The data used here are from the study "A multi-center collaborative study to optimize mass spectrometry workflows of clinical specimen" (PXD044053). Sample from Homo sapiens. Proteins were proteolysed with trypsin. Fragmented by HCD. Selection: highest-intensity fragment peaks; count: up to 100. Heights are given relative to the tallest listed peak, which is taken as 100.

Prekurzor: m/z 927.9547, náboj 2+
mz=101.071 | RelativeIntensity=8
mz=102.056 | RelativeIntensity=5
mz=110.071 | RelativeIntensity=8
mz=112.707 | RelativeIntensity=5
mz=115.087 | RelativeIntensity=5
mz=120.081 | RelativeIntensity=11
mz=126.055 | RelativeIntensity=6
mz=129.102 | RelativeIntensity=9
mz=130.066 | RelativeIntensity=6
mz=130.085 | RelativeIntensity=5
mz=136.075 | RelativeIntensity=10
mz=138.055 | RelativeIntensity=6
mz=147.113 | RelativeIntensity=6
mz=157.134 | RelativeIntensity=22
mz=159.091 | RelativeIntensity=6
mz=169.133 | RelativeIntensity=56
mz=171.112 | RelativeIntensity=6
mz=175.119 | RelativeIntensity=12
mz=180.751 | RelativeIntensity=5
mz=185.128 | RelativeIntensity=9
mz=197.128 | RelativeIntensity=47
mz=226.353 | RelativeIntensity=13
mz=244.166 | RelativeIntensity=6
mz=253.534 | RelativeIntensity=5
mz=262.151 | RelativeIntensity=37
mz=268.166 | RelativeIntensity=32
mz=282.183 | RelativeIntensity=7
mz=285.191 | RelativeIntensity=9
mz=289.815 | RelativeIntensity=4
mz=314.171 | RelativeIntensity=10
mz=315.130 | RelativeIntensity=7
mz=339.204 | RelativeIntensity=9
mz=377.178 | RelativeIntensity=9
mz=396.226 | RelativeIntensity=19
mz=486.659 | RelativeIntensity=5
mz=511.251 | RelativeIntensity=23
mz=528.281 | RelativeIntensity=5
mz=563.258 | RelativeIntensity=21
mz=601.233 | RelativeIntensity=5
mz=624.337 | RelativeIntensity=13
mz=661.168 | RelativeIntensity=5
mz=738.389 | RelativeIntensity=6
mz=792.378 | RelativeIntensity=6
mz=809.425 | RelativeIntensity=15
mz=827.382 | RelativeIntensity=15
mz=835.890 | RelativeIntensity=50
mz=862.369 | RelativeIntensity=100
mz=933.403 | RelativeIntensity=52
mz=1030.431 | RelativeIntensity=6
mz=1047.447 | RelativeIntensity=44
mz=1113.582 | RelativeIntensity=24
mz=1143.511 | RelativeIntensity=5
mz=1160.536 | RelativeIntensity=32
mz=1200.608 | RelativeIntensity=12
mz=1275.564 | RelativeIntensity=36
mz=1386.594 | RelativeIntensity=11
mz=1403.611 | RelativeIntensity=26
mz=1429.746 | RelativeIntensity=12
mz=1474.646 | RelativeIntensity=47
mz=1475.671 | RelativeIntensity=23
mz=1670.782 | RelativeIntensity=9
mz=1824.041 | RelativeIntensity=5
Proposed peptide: AIPVAQDLNAPSDWDSR, high, 99%
Calculated mass: 1853.8908 Da | Precursor error: +2.2 ppm | Explained intensity: 74% | Bonds covered: 13 of 16 | Species: Homo sapiens | Neutral mass: 1853.895 Da | Residues the ladder does not order: A1-I2, P11-D13
Peak assignments: 175.119 -> y1 +R; 262.151 -> y2 +S; 377.178 -> y3 +D; 563.258 -> y4 +W; 862.369 -> y7 +PSD; 933.403 -> y8 +A; 1047.447 -> y9 +N; 1160.536 -> y10 +L; 1275.564 -> y11 +D; 1403.611 -> y12 +Q; 1474.646 -> y13 +A; 1670.782 -> y15 +PV; 835.890 -> y15 2+; 185.128 -> b2 +AI; 282.183 -> b3 +P; 1030.431 -> y9-NH3; 1143.511 -> y10-NH3; 1386.594 -> y12-NH3; 827.382 -> y15-NH3 2+; 157.134 -> a2; 169.133 -> int PV-CO; 171.112 -> int VA; 197.128 -> int PV; 268.166 -> int PVA; 315.130 -> int AQD; 396.226 -> int PVAQ; 511.251 -> int PVAQD; 624.337 -> int PVAQDL; 101.071 -> Imm-Q; 159.091 -> Imm-W